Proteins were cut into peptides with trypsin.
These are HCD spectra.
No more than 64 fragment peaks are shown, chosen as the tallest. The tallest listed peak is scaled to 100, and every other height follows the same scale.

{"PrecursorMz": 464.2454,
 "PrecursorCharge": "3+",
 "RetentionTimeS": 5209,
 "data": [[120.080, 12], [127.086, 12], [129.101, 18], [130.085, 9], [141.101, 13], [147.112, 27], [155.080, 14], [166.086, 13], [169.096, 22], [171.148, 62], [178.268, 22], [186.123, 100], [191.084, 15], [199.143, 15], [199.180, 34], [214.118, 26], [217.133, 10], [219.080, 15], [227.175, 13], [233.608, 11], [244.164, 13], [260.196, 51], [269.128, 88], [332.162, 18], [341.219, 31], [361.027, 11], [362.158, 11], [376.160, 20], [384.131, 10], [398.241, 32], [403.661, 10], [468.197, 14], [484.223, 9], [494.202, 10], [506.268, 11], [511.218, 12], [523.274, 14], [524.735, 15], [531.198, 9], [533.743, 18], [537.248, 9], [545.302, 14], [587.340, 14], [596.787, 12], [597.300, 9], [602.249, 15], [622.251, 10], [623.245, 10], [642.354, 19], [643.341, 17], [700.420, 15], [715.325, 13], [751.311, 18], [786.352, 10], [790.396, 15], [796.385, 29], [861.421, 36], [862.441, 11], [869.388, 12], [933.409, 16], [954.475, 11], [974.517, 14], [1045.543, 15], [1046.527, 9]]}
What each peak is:
  147.112 y1
  260.196 y2
  506.268 y4
  790.396 y6
  861.421 y7
  974.517 y8
  1045.543 y9
  523.274 y9^2
  596.787 y10^2
  199.143 b2
  129.101 y1-H2O
  130.085 y1-NH3
  171.148 a2
  332.162 M[Oxidation]AL internal
  384.131 HMD internal
  531.198 FHMD internal
  120.080 immonium F
Best hit: VVM[Oxidation]ALAFHMDIK (secure)
Modified residues: oxidation on M3 | Molecular formula: C63H103N15O16S2 | Calculated mass: 1389.7149 Da | Precursor mass error: -0.4 ppm | Explained intensity: 28% | Backbone bonds with an ion: 8 of 11 | Precursor neutral mass: 1389.714 Da